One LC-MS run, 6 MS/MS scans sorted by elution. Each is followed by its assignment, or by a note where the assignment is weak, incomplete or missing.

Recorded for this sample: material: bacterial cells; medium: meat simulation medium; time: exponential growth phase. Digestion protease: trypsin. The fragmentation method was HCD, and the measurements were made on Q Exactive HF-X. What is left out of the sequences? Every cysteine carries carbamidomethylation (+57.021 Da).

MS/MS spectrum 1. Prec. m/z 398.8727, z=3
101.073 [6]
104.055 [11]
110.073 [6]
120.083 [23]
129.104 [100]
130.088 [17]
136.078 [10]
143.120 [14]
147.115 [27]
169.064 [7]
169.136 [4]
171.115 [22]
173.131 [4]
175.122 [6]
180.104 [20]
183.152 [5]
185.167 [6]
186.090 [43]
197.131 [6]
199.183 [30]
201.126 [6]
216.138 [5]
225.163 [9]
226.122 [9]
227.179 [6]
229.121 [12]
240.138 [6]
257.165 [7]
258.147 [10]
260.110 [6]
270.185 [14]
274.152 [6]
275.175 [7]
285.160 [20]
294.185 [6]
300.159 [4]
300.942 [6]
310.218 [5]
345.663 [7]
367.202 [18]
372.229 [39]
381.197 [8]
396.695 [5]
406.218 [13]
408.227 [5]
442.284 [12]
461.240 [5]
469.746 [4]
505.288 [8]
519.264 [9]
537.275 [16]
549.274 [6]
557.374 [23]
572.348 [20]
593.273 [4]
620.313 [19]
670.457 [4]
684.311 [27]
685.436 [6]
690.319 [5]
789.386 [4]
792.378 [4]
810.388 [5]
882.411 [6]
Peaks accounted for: 147.115 = y1, 275.175 = y2, 406.218 = y3, 505.288 = y4, 620.313 = y5, 882.411 = y7, 549.274 = y9²⁺, 690.319 = b6, 345.663 = b6²⁺, 789.386 = b7, 129.104 = y1-H2O, 130.088 = y1-NH3, 257.165 = y2-H2O, 258.147 = y2-NH3, 101.073 = imm Q, 104.055 = imm M, 120.083 = imm F
Best match: PSKDFDVMQK (confidence 99%)
Modified residues: none | Precursor mass error: +17.7 ppm

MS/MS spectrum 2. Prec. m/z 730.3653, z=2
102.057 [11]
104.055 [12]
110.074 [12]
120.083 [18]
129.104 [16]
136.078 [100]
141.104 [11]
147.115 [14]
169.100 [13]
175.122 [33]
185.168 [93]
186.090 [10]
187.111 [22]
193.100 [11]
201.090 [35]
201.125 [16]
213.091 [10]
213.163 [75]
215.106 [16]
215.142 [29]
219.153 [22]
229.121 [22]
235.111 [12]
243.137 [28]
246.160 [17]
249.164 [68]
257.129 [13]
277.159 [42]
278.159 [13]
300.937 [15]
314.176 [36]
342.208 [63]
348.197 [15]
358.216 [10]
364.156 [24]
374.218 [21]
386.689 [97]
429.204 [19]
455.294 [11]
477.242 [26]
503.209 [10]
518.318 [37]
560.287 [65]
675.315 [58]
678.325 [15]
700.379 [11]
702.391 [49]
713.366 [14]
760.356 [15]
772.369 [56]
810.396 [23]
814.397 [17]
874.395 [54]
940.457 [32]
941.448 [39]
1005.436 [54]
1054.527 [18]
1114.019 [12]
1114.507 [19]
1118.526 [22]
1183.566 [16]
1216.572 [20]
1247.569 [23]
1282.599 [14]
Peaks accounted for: 175.122 = y1, 246.160 = y2, 760.356 = y7, 874.395 = y8, 1005.436 = y9, 1118.526 = y10, 1247.569 = y11, 213.163 = b2, 342.208 = b3, 455.294 = b4, 700.379 = b6, 810.396 = y8-CH4SO, 1054.527 = y10-CH4SO, 1183.566 = y11-CH4SO, 185.168 = a2, 102.057 = imm E, 104.055 = imm M
Best match: LVELMNN[Ammonia-loss]GM[Oxidation]NVAR (confidence 35%) / LVELMNNGM[Oxidation]N[Ammonia-loss]VAR (confidence 35%)

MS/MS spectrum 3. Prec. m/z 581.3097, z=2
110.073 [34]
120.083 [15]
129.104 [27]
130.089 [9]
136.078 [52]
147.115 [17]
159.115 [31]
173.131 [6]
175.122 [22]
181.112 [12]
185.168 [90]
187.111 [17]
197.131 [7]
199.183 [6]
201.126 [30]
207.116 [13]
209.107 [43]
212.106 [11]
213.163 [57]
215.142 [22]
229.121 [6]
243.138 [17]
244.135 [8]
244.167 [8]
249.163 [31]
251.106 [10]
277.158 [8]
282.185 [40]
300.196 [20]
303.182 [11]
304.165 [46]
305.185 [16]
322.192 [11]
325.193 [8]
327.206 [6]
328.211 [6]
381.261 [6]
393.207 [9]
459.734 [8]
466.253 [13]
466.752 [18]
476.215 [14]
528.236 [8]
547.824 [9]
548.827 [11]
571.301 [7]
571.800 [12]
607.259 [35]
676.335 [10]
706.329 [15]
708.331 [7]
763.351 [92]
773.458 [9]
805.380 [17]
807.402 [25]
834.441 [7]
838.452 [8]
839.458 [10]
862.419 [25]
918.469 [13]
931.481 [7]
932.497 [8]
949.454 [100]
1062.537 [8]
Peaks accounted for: 175.122 = y1, 304.165 = y2, 476.215 = y4, 607.259 = y5, 706.329 = y6, 763.351 = y7, 862.419 = y8, 949.454 = y9, 1062.537 = y10, 213.163 = b2, 300.196 = b3, 282.185 = b3-H2O, 185.168 = a2, 159.115 = internal-SV-CO, 173.131 = internal-LS-CO, 187.111 = internal-SV, 201.126 = internal-LS, 244.135 = internal-SVG
Best match: VLSVGVMGDER (confidence 99%)
Modified residues: none | Precursor mass error: +16.2 ppm | From protein: GMP synthase [glutamine-hydrolyzing] (guaA, A0A1D2LS55) | Location: 440-450

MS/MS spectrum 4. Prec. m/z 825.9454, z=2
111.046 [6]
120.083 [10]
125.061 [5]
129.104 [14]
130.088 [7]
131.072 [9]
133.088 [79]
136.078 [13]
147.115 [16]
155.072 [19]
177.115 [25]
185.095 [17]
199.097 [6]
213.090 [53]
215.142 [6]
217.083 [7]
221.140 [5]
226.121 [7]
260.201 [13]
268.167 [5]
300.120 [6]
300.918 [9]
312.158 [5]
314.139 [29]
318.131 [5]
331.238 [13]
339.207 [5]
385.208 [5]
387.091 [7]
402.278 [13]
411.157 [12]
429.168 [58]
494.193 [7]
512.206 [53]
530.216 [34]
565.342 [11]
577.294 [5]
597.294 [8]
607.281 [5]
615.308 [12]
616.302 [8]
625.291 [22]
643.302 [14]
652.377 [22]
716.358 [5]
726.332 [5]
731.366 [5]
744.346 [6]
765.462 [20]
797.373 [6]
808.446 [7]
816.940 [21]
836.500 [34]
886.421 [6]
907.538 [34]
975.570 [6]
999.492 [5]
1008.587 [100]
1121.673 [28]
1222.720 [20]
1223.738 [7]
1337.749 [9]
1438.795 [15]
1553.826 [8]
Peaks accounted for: 147.115 = y1, 260.201 = y2, 331.238 = y3, 402.278 = y4, 565.342 = y5, 652.377 = y6, 765.462 = y7, 836.500 = y8, 907.538 = y9, 1008.587 = y10, 1121.673 = y11, 1222.720 = y12, 1337.749 = y13, 1438.795 = y14, 1553.826 = y15, 213.090 = b2, 314.139 = b3, 429.168 = b4, 530.216 = b5, 643.302 = b6, 744.346 = b7, 886.421 = b9, 129.104 = y1-H2O, 130.088 = y1-NH3, 411.157 = b4-H2O, 512.206 = b5-H2O, 625.291 = b6-H2O, 797.373 = b8-H2O, 185.095 = a2, 615.308 = a6, 716.358 = a7, 816.940 = precursor-H2O²⁺, 215.142 = internal-TI, 217.083 = internal-DT, 136.078 = imm Y
Best match: PDTDTITAALSYAALK (confidence 99%)
Modified residues: none | Precursor mass error: +15.2 ppm

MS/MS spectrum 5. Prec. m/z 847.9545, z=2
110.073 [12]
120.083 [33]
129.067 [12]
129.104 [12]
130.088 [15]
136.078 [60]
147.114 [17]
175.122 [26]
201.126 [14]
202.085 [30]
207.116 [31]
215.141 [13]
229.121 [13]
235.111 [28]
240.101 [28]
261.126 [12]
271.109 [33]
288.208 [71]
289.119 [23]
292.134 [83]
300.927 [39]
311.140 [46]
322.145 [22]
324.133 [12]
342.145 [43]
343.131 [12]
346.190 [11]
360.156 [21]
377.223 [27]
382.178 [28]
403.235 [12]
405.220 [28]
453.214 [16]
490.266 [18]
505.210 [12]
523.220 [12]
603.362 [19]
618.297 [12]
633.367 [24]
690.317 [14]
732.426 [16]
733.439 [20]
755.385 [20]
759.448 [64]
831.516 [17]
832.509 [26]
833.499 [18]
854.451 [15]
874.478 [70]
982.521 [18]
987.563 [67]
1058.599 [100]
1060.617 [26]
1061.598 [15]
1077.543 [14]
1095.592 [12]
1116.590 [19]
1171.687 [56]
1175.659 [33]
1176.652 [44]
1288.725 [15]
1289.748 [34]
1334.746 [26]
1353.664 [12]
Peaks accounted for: 175.122 = y1, 288.208 = y2, 403.235 = y3, 490.266 = y4, 759.448 = y7, 874.478 = y8, 987.563 = y9, 1058.599 = y10, 1171.687 = y11, 1334.746 = y12, 202.085 = b2, 289.119 = b3, 360.156 = b4, 523.220 = b5, 271.109 = b3-H2O, 342.145 = b4-H2O, 343.131 = b4-NH3, 505.210 = b5-H2O, 618.297 = b6-H2O, 690.317 = b7-NH3, 261.126 = a3, 201.126 = internal-LS, 207.116 = internal-AY-CO, 229.121 = internal-ID, 235.111 = internal-AY, 322.145 = internal-SAY, 136.078 = imm Y
Best match: SNSAYLAIDGVLSDIR picked at isotope +1 (confidence 99%)
Modified residues: none

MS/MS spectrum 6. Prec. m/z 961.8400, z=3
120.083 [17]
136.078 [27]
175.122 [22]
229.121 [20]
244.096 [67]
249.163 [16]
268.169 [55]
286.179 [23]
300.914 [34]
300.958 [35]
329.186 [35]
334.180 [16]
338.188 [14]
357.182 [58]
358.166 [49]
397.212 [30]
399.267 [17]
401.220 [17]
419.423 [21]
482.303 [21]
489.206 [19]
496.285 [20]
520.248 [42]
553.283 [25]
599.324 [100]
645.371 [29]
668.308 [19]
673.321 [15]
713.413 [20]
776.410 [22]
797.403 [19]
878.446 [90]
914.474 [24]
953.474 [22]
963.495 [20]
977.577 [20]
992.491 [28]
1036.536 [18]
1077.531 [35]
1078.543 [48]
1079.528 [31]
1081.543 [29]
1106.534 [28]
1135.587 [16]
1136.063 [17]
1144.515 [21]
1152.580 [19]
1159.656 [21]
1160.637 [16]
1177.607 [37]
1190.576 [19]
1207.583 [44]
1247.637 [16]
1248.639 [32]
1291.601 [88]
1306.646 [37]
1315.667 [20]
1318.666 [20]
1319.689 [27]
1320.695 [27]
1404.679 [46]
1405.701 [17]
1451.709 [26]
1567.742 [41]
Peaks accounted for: 175.122 = y1, 338.188 = y2, 553.283 = y4, 668.308 = y5, 878.446 = y7, 992.491 = y8, 1106.534 = y9, 1207.583 = y10, 1306.646 = y11, 1405.701 = y12, 797.403 = y14²⁺, 286.179 = b3, 399.267 = b4, 1190.576 = y10-NH3, 1036.536 = y19-NH3²⁺, 268.169 = b3-H2O, 482.303 = b5-H2O, 645.371 = b6-H2O, 776.410 = b7-H2O, 397.212 = internal-PLAD, 496.285 = internal-PLADV, 136.078 = imm Y
Best match: ATLLTYMPLADVSTVVTNNPIDNTYR picked at isotope +1 (confidence 99%)
Modified residues: none | From protein: DeoR/GlpR transcriptional regulator (iolR, A0A1D2KT05) | Location: 213-238